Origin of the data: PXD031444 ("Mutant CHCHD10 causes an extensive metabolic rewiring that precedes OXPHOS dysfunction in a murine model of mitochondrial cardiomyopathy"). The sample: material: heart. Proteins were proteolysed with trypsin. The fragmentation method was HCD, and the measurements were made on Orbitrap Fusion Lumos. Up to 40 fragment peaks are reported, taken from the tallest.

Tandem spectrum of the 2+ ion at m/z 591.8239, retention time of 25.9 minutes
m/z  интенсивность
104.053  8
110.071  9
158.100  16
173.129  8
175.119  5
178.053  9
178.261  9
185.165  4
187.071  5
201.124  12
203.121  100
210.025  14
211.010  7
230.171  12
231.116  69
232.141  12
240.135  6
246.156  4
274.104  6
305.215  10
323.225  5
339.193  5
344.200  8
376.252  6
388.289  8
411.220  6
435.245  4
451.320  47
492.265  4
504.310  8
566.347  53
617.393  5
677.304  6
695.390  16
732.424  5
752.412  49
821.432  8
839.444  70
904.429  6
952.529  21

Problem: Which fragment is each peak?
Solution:
mz,ion
451.320,y1 +K(+304.21)
566.347,y2 +D
695.390,y3 +E
752.412,y4 +G
839.444,y5 +S
952.529,y6 +L
231.116,b2 +MV
344.200,b3 +L
821.432,y5-H2O
411.220,y5-H2O++
203.121,a2
173.129,int(LS-CO)
187.071,int(GE)
201.124,int(LS)
274.104,int(SGE)
104.053,imm. M
305.215,whole tag

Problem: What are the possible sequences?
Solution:
* MVLSGEDK(+304.21) - 99%